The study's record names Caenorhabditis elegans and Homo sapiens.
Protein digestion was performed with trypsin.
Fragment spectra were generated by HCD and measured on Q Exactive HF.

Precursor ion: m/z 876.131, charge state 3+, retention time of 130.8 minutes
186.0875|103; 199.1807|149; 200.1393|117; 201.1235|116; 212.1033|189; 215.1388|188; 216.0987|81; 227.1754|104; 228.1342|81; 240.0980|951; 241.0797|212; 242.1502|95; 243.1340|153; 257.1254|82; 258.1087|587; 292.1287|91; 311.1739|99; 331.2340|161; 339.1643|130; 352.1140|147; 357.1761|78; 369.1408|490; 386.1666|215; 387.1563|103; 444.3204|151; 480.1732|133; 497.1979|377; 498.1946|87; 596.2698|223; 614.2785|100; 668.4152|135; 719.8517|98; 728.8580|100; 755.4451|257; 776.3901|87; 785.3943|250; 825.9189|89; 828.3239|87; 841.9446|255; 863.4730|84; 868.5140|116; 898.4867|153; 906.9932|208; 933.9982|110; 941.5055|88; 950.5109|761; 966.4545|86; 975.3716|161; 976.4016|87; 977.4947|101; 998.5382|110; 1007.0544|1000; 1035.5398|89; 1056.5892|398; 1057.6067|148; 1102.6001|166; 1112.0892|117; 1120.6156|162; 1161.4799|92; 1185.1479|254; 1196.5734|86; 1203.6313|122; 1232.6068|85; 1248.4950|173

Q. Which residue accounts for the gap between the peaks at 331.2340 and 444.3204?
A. Here the gap is 113.0864, a match for leucine or isoleucine (L/I) with its residue mass of 113.0841.

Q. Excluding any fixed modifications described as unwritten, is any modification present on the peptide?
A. Negative.

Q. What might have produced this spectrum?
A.
1) EQEQVLSSTDTGRDIVTVSHLLAK (prob. 0.99)

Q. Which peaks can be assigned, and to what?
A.
| m/z | ion |
|---|---|
| 1007.0544 | y19++ |
| 240.0980 | b2-H2O+ |
| 950.5109 | y18++ |
| 258.1087 | b2+ |
| 369.1408 | b3-H2O+ |
| 1056.5892 | y20++ |
| 497.1979 | b4-H2O+ |
| 755.4451 | y14++ |
| 1185.1479 | y22++ |
| 596.2698 | b5-H2O+ |
| 386.1666 | int QEQ |
| 241.0797 | b2-NH3+ |
| 906.9932 | y17++ |
| 1120.6156 | y21++ |
| 331.2340 | y3+ |
| 898.4867 | y17-NH3++ |
| 444.3204 | y4+ |
| 199.1807 | int LL-CO |
| 668.4152 | y6+ |
| 339.1643 | int EQV-H2O |
| 200.1393 | y2-H2O+ |
| 1112.0892 | y21-NH3++ |
| 201.1235 | y2-NH3+ |
| 868.5140 | y8+ |
| 998.5382 | y19-NH3++ |
| 227.1754 | int LL |
| 387.1563 | b3+ |
| 614.2785 | b5+ |
| 941.5055 | y18-H2O++ |
| 863.4730 | y16++ |
| 228.1342 | int QV |
| 357.1761 | int EQV |

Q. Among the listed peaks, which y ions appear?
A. y3, y4, y6, y8, y14, y16, y17, y18, y19, y20, y21 and y22.

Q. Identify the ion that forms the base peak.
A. You are looking at y19++ at m/z 1007.0544, which corresponds to the last 19 residues (LSSTDTGRDIVTVSHLLAK), charge 2+.

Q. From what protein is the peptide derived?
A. Spectrin beta chain (unc-70, E0AHA7, Caenorhabditis elegans), residues 715 to 738.